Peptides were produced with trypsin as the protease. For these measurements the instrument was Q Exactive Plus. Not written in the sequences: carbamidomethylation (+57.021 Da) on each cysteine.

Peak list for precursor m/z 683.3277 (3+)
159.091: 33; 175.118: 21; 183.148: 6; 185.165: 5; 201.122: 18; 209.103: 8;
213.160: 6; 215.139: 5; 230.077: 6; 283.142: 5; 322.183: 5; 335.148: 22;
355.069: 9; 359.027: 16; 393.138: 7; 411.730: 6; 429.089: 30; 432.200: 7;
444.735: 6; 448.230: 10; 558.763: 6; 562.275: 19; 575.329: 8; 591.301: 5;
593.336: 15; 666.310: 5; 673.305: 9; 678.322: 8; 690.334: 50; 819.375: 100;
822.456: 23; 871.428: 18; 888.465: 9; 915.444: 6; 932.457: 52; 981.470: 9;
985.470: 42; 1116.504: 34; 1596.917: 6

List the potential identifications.
AHLGTLYDNMLEQNLCR, very high

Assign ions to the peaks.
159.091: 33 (unknown); 175.118: 21 (y1); 183.148: 6 (unknown); 185.165: 5 (unknown); 201.122: 18 (unknown); 209.103: 8 (b2);
213.160: 6 (unknown); 215.139: 5 (int TL); 230.077: 6 (int DN); 283.142: 5 (unknown); 322.183: 5 (b3); 335.148: 22 (y2);
355.069: 9 (unknown); 359.027: 16 (unknown); 393.138: 7 (int YDN); 411.730: 6 (unknown); 429.089: 30 (unknown); 432.200: 7 (unknown);
444.735: 6 (unknown); 448.230: 10 (y3); 558.763: 6 (b10^2); 562.275: 19 (y4); 575.329: 8 (b6-18); 591.301: 5 (unknown);
593.336: 15 (b6); 666.310: 5 (unknown); 673.305: 9 (y5-17); 678.322: 8 (unknown); 690.334: 50 (y5); 819.375: 100 (y6);
822.456: 23 (unknown); 871.428: 18 (b8); 888.465: 9 (unknown); 915.444: 6 (y7-17); 932.457: 52 (y7); 981.470: 9 (unknown);
985.470: 42 (b9); 1116.504: 34 (b10); 1596.917: 6 (unknown)